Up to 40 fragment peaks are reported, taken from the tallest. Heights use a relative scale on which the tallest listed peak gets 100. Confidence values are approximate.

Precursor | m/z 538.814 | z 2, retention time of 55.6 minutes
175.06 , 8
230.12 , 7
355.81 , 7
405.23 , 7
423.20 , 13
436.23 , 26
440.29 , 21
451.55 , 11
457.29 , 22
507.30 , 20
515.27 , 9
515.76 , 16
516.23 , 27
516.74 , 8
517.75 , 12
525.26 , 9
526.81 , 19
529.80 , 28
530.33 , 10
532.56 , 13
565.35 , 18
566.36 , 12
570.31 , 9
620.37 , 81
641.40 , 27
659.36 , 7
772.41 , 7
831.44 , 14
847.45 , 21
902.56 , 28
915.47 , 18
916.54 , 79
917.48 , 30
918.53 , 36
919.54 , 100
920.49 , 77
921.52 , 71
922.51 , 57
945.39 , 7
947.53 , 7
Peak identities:
175.06 → y1
457.29 → y4
570.31 → y5
641.40 → y6
436.23 → b1
507.30 → b2
620.37 → b3
831.44 → b5
902.56 → b6
440.29 → y4-NH3
529.80 → parent-H2O++
Hits:
  (+304.21)-MALPNAR [0.98]
Share of listed intensity explained: 28% | Backbone bonds with an ion: 5 of 6 | From protein: ATP-dependent Clp protease proteolytic subunit (clpP, A0A291Q7T0) | Species: Streptomyces formicae | Measured neutral mass: 1075.613 Da | Order taken from the database: P4-N5

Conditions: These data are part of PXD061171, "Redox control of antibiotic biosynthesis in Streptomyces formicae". Source species: Streptomyces formicae. The sample: material: whole-cell biomass; medium: SFM agar; time: 5 days growth. The peptides come from proteins digested with trypsin. Acquisition: CID on Orbitrap Eclipse. The fragment scans are low resolution (about ±0.5 m/z).